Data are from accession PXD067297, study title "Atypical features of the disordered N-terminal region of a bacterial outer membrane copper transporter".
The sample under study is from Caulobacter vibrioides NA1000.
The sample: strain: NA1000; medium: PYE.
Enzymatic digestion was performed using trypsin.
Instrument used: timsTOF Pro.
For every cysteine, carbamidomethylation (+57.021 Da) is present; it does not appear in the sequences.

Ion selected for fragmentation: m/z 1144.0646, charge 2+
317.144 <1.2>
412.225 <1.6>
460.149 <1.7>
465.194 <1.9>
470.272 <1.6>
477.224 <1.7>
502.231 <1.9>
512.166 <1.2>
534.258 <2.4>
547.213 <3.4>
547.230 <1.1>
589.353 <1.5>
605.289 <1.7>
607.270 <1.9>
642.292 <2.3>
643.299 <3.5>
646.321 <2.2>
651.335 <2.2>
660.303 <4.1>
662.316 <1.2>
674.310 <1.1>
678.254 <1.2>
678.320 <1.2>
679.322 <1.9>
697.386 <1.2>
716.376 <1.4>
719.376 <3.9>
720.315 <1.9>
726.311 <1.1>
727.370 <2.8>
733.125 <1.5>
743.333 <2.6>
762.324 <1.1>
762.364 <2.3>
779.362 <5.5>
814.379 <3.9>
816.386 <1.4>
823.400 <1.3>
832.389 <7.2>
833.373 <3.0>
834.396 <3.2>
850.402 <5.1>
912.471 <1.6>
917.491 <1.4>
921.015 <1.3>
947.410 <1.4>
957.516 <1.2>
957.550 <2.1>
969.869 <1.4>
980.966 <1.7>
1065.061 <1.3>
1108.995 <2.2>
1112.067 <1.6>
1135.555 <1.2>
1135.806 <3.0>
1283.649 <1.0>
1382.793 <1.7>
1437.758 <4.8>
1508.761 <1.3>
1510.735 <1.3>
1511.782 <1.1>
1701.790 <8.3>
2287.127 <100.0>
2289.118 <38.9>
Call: SASAM(+15.99)TLTAPGPNDEQLGEILR
ID confidence: strong, 90%
Mods: oxidation on M5
Elemental formula: C95H159N27O36S
Calculated mass: 2286.1162 Da
Precursor mass error: -0.7 ppm
Cleavages seen: 7 of 21
Residues whose order the peaks leave open: S1-A4, T6-L7, P10-G11, P12-D14, E15-R22
Fragment matches:
- 2287.13: precursor
- 832.39: b9-18
- 779.36: b8
- 850.40: b9
- 1437.76: y13
- 660.30: b7-18
- 719.38: y13^2
- 547.21: b6-18
- 957.55: y8
- 912.47: y17^2
- 1112.07: precursor-64^2
- 1508.76: y14
- 678.32: b7
- 317.14: b4
- 1135.56: precursor-17^2
- 1283.65: y11